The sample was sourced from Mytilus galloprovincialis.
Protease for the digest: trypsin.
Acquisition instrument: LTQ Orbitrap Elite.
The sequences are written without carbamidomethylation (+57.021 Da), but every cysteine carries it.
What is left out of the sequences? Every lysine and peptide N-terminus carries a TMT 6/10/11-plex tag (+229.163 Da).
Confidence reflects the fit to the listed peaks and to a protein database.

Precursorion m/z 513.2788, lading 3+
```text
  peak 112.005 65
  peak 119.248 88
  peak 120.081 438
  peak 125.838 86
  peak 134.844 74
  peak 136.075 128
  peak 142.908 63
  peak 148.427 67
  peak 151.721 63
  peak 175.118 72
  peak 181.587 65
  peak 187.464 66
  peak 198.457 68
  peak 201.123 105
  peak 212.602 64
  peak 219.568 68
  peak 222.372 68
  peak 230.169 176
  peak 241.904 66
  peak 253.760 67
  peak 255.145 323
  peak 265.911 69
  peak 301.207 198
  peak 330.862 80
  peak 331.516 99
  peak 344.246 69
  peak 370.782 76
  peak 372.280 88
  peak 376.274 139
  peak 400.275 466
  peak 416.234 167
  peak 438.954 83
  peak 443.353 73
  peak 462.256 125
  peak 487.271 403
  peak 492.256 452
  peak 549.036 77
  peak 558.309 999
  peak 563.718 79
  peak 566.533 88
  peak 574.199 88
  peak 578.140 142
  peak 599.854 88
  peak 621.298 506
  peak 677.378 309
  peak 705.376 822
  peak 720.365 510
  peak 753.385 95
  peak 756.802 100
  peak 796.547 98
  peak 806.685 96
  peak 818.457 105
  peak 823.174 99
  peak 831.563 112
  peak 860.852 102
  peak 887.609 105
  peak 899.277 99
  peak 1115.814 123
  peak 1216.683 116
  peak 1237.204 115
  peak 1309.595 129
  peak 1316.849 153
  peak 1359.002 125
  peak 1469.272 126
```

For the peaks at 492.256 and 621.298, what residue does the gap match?
Between the peaks lies a gap of 129.042, matching glutamate (E), for which the residue mass is 129.043.

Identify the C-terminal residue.
R = arginine.

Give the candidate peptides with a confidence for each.
DAAAFIVEGYPR
Conf.: almost certain

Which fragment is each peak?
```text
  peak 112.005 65 ?
  peak 119.248 88 ?
  peak 120.081 438 imm. F
  peak 125.838 86 ?
  peak 134.844 74 ?
  peak 136.075 128 imm. Y
  peak 142.908 63 ?
  peak 148.427 67 ?
  peak 151.721 63 ?
  peak 175.118 72 y1
  peak 181.587 65 ?
  peak 187.464 66 ?
  peak 198.457 68 ?
  peak 201.123 105 ?
  peak 212.602 64 ?
  peak 219.568 68 ?
  peak 222.372 68 ?
  peak 230.169 176 tag ion
  peak 241.904 66 ?
  peak 253.760 67 ?
  peak 255.145 323 y2-NH3
  peak 265.911 69 ?
  peak 301.207 198 ?
  peak 330.862 80 ?
  peak 331.516 99 ?
  peak 344.246 69 ?
  peak 370.782 76 ?
  peak 372.280 88 ?
  peak 376.274 139 ?
  peak 400.275 466 ?
  peak 416.234 167 b2
  peak 438.954 83 ?
  peak 443.353 73 ?
  peak 462.256 125 ?
  peak 487.271 403 b3
  peak 492.256 452 y4
  peak 549.036 77 ?
  peak 558.309 999 b4
  peak 563.718 79 ?
  peak 566.533 88 ?
  peak 574.199 88 ?
  peak 578.140 142 ?
  peak 599.854 88 ?
  peak 621.298 506 y5
  peak 677.378 309 a5
  peak 705.376 822 b5
  peak 720.365 510 y6
  peak 753.385 95 ?
  peak 756.802 100 ?
  peak 796.547 98 ?
  peak 806.685 96 ?
  peak 818.457 105 b6
  peak 823.174 99 ?
  peak 831.563 112 ?
  peak 860.852 102 ?
  peak 887.609 105 ?
  peak 899.277 99 ?
  peak 1115.814 123 ?
  peak 1216.683 116 ?
  peak 1237.204 115 ?
  peak 1309.595 129 ?
  peak 1316.849 153 ?
  peak 1359.002 125 ?
  peak 1469.272 126 ?
```

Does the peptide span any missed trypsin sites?
No.

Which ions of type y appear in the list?
y1, y4, y5 and y6.